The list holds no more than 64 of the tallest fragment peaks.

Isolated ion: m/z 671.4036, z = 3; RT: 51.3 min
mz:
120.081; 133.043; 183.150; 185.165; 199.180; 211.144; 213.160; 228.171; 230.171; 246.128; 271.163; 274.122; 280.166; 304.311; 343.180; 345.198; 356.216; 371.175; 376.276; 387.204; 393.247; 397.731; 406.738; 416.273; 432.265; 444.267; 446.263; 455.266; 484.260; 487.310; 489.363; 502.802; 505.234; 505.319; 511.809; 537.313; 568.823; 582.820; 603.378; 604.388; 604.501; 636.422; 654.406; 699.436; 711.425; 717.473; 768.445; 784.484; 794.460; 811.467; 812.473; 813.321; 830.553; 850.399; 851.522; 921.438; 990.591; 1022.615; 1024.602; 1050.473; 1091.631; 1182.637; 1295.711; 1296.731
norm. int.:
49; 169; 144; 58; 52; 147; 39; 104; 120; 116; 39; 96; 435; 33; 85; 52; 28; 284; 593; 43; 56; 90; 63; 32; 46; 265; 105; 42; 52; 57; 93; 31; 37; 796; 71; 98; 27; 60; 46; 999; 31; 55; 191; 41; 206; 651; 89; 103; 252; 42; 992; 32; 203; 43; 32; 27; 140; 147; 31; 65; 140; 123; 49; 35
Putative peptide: [TMT6plex]-DVPLGTPLC[Carbamidomethyl]IIVEK[TMT6plex] (very high, 99%)
Precursor mass error: +4.8 ppm
Protein: Dihydrolipoyllysine-residue acetyltransferase component of pyruvate dehydrogenase complex, mitochondrial (Dlat, P08461)
Stretches of unproven order: P3-L4, P7-L8
Assigned peaks: 376.276 y1 | 505.319 y2 | 604.388 y3 | 717.473 y4 | 830.553 y5 | 990.591 y6 | 345.198 b1 | 444.267 b2 | 654.406 b4 | 711.425 b5 | 812.473 b6 | 1022.615 b8 | 1182.637 b9 | 487.310 y2-H2O | 794.460 b6-H2O | 416.273 a2 | 183.150 internal PL-CO | 185.165 internal IV-CO | 211.144 internal PL | 213.160 internal IV | 246.128 internal LC[Carbamidomethyl]-CO | 274.122 internal LC[Carbamidomethyl] | 371.175 internal PLC[Carbamidomethyl] | 387.204 internal LC[Carbamidomethyl]I | 484.260 internal PLC[Carbamidomethyl]I | 133.043 imm. C(cam) | 230.171 whole tag

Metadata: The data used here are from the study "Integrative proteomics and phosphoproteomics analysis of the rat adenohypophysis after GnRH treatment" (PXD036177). The sample was taken from Rattus norvegicus. Experimental condition: material: adenohypophysis; multiplexed conditions: negative control and GnRH (gonadorelin) treated. The proteins had been digested by trypsin. The instrument in this experiment was Q Exactive HF; ions were fragmented by HCD.